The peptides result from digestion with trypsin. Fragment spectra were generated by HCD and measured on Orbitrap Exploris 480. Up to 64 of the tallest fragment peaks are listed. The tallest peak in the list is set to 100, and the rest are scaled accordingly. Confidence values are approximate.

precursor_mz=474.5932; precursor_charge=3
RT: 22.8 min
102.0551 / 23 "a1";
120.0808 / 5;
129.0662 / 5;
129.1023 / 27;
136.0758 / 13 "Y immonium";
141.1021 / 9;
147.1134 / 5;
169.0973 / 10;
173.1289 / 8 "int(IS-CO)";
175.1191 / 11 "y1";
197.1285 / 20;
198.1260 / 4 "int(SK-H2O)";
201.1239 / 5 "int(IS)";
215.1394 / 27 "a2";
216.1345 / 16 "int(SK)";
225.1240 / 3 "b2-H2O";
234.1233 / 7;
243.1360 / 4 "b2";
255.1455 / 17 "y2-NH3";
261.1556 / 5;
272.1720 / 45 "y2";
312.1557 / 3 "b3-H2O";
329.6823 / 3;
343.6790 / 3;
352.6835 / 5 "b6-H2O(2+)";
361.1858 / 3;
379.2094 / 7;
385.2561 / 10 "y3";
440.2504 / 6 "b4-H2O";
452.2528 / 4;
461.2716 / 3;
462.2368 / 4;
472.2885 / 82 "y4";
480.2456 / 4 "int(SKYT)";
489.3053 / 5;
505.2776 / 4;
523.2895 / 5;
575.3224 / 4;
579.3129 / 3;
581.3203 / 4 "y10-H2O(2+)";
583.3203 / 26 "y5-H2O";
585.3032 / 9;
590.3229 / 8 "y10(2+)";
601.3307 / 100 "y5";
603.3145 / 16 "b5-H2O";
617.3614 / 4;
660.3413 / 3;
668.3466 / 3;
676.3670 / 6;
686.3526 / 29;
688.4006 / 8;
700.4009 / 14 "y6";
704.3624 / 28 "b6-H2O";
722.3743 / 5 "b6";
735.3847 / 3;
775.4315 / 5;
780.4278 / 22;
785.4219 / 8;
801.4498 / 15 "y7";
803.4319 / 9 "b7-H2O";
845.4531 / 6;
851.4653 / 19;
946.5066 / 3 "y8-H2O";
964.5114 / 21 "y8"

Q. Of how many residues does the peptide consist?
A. 12 amino acid residues.

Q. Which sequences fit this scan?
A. EISKYTVESLPR - 0.99

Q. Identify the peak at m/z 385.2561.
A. Ion: y3. m/z: 385.2561. Corresponds to the last 3 residues (LPR), charge 1+.

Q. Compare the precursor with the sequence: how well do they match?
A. Taking 474.5927 as the calculated m/z, the error equals +1.1 ppm.

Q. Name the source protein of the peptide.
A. Carbamoyl-phosphate synthase, large subunit (Celly_0164, F0RGH4, Cellulophaga lytica), residues 474 to 485.